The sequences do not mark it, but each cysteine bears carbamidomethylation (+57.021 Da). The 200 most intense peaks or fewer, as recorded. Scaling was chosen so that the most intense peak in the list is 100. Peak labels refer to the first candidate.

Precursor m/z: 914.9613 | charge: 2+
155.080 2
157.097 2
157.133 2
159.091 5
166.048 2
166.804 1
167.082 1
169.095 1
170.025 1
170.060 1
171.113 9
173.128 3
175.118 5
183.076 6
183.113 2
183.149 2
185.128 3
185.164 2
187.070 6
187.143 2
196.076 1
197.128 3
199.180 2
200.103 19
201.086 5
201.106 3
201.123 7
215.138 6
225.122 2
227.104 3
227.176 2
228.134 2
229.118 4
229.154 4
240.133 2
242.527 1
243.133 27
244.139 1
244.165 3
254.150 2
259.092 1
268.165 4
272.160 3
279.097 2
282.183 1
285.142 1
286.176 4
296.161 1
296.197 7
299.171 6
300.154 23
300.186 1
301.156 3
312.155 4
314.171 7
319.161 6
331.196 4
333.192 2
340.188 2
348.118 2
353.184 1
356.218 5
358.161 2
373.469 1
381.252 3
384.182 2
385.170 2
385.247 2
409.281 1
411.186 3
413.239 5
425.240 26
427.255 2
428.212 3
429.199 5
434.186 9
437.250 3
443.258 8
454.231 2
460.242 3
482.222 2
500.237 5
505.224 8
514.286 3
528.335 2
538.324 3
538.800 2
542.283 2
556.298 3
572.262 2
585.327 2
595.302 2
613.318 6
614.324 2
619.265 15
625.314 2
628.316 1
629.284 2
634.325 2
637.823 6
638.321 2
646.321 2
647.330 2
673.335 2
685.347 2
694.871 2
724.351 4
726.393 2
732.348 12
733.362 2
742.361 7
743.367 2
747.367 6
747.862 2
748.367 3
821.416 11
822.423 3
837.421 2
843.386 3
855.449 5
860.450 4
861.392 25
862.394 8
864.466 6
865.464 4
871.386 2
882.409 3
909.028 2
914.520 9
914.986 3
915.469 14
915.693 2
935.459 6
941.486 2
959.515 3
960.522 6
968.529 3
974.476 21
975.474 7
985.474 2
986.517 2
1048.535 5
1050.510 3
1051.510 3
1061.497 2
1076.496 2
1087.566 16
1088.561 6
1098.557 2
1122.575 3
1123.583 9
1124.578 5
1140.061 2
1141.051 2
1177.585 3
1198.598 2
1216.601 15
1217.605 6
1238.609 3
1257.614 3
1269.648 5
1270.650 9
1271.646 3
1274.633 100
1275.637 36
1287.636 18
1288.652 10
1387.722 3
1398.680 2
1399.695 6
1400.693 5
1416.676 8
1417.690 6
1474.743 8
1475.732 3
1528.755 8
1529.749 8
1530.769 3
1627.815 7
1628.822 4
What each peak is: 319.161 = y3, 434.186 = y4, 505.224 = y5, 619.265 = y6, 732.348 = y7, 861.392 = y8, 974.476 = y9, 1087.566 = y10, 1216.601 = y11, 1287.636 = y12, 1416.676 = y13, 171.113 = b2, 300.154 = b3, 413.239 = b4, 542.283 = b5, 613.318 = b6, 742.361 = b7, 855.449 = b8, 968.529 = b9, 843.386 = y8-H2O, 1198.598 = y11-H2O, 1398.680 = y13-H2O, 595.302 = b6-H2O, 724.351 = b7-H2O, 272.160 = a3, 385.247 = a4, 514.286 = a5, 585.327 = a6, 296.161 = internal LEA-H2O, 299.171 = internal INA, 314.171 = internal LEA, 356.218 = internal ELI, 427.255 = internal AELI, 428.212 = internal EINA, 429.199 = internal GELE, 301.156 = b3 M+1, 614.324 = b6 M+1, 743.367 = b7 M+1, 862.394 = y8 M+1, 975.474 = y9 M+1, 1088.561 = y10 M+1, 1217.605 = y11 M+1, 1417.690 = y13 M+1
Proposed sequence: LGELEAELIEINAN(deam)GDK
Confidence: very high
Close rivals: -
Error: -1.2 ppm
Intensity explained: 32%
Bond coverage: 13 of 16
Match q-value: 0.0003

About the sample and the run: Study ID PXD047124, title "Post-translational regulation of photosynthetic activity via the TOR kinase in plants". The biological source of the sample is Nicotiana benthamiana. enzyme=trypsin. Spectra were acquired by HCD fragmentation; the instrument was Q Exactive.